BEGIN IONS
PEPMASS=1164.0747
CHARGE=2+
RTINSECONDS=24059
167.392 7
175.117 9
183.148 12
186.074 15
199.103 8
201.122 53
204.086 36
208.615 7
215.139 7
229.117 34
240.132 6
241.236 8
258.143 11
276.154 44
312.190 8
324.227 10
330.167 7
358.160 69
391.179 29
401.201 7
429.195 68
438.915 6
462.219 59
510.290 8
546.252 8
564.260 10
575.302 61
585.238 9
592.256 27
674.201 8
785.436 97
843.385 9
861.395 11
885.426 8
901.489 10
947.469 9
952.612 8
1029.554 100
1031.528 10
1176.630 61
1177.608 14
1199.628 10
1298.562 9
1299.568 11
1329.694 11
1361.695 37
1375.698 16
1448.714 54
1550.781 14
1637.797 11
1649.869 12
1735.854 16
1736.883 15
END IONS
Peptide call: DIEAYSSLSGQFPFPIIADEK
Confidence in the match: very strong, 99%
Other contenders: none in contention
Modifications: none; Chemical formula: C107H159N23O35; Monoisotopic mass: 2326.1369 Da; Share of listed intensity explained: 74%; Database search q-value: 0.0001; Protein: Thioredoxin domain-containing protein (TRIADDRAFT_49888, B3RP43); Location: 82-102; Precursor neutral mass: 2326.135 Da
Ion assignments: {"1029.55": "y9", "785.44": "y7", "358.16": "b3", "429.20": "b4", "575.30": "y5", "1176.63": "y10", "462.22": "y4", "1448.71": "y13", "201.12": "a2", "276.15": "y2", "1361.70": "y12", "229.12": "b2", "391.18": "y3", "592.26": "b5", "1735.85": "y16", "861.40": "b8-H2O", "258.14": "y2-H2O", "1299.57": "b12 13C", "324.23": "int. PII", "564.26": "a5", "1298.56": "b12", "510.29": "int. PIIAD", "401.20": "a4", "330.17": "a3"}

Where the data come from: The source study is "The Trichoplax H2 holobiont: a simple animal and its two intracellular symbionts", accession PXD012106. Origin (species): Trichoplax sp. H2. Sample conditions: material: whole animals. Proteins were subjected to digestion with trypsin. The peptide ions were fragmented by HCD; the mass spectrometer was Q Exactive.